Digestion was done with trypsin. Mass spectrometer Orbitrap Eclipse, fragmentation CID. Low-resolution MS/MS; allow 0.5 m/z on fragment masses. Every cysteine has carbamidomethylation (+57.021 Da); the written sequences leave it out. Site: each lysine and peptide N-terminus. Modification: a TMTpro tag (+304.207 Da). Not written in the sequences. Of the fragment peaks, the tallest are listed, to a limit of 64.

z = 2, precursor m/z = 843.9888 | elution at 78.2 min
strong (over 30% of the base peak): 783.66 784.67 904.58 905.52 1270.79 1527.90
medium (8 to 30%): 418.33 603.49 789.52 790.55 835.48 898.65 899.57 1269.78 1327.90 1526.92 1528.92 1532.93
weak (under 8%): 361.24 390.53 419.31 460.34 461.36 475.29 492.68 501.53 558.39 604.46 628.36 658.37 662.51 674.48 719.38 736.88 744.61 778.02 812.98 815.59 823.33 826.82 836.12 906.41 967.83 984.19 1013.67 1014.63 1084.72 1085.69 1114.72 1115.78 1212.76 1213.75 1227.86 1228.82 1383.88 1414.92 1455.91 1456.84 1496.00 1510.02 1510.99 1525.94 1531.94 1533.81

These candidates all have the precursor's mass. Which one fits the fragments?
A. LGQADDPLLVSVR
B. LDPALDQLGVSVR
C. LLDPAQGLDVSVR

Answer: A (LGQADDPLLVSVR).

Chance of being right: 99%
Identified fragments: 361.24 = y3, 460.34 = y4, 783.66 = y7, 898.65 = y8, 1013.67 = y9, 1084.72 = y10, 1212.76 = y11, 1269.78 = y12, 418.33 = b1, 475.29 = b2, 603.49 = b3, 674.48 = b4, 789.52 = b5, 904.58 = b6, 1114.72 = b8, 1227.86 = b9, 1496.00 = b12-NH3, 390.53 = a1, 419.31 = b1 13C, 604.46 = b3 13C, 905.52 = b6 13C